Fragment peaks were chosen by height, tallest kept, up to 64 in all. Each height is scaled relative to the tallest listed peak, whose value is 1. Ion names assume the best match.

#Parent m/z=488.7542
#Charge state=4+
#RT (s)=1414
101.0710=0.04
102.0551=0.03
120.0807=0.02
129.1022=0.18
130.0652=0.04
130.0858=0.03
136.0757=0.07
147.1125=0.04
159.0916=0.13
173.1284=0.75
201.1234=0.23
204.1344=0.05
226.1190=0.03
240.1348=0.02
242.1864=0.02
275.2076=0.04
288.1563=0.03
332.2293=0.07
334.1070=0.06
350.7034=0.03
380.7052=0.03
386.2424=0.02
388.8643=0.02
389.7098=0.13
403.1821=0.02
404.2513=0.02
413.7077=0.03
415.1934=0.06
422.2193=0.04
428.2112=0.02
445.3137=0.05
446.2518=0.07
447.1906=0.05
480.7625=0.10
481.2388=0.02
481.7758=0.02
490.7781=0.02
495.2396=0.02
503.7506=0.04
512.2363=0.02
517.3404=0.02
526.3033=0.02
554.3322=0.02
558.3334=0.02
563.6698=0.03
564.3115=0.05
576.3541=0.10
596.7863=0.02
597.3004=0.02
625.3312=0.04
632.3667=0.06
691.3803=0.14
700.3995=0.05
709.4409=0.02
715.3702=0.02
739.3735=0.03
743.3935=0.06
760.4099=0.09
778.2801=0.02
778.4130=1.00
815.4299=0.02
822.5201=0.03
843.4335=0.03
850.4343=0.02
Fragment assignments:
m/z 147.1125: y1 +K
m/z 275.2076: y2 +K
m/z 404.2513: y3 +E
m/z 517.3404: y4 +L
m/z 632.3667: y5 +D
m/z 760.4099: y6 +Q
m/z 715.3702: b6
m/z 843.4335: b7 +Q
m/z 422.2193: b7++
m/z 503.7506: b8++ +Y
m/z 596.7863: b9++ +W
m/z 129.1022: y1-H2O
m/z 130.0858: y1-NH3
m/z 386.2424: y3-H2O
m/z 743.3935: y6-NH3
m/z 413.7077: b7-NH3++
m/z 495.2396: b8-NH3++
m/z 101.0710: Q immonium
m/z 102.0551: E immonium
m/z 136.0757: Y immonium
m/z 159.0916: W immonium
Sequence: KRETAEQYWQDLEKK (99%)
Modifications: none; Formula: C86H134N24O28; Calculated mass: 1950.9799 Da; Error: +4.0 ppm; Bond coverage: 9 of 14; Taxon: Akkermansia muciniphila; Measured neutral mass: 1950.988 Da

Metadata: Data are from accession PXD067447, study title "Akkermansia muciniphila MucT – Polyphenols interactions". Sampled organism(s): Akkermansia muciniphila ATCC BAA-835. Conditions of this sample: strain: MucT (ATCC BAA-835); material: cells; medium: basal medium; treatment: vehicle control; time: 21 h. The protease used was trypsin. The peptide ions were fragmented by HCD; the mass spectrometer was Orbitrap Exploris 480.